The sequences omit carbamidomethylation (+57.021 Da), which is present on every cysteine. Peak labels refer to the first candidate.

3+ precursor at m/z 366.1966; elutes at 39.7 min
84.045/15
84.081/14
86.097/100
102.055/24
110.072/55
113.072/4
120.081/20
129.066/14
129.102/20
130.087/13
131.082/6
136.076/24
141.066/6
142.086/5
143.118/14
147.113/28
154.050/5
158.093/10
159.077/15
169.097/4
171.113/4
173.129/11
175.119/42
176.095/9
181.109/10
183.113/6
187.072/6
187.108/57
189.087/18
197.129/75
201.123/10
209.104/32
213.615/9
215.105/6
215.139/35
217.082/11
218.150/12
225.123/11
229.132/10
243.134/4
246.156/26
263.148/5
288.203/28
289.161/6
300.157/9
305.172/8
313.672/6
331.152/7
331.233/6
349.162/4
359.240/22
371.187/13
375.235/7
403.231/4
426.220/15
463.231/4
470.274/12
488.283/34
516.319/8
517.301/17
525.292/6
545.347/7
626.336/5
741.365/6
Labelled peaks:
mz,ion
84.045,imm. E-H2O
86.097,imm. L/I
102.055,a1
110.072,imm. H
158.093,y1-NH3
175.119,y1
213.615,y3++
215.139,a2
225.123,b2-H2O
243.134,b2
263.148,y4++
289.161,y2
313.672,y5++
371.187,y6++
426.220,y3
525.292,y4
626.336,y5
741.365,y6
Peptide matches:
1) ELIDTVHNR, probability 99%
PTMs: none | Calculated mass: 1095.5673 Da | Error: +0.6 ppm | Share of listed intensity explained: 35% | Backbone bonds with an ion: 7 of 8 | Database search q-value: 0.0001 | Protein: alpha-glucosidase (atgp-1, Q9XVU3) | Location: 178-186 | Species: Caenorhabditis elegans | Observed mass: 1095.568 Da | Residues whose order the peaks leave open: E1-L2

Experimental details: The study covers Caenorhabditis elegans and Homo sapiens. Protease for the digest: trypsin. Instrument: Q Exactive HF (fragmentation by HCD).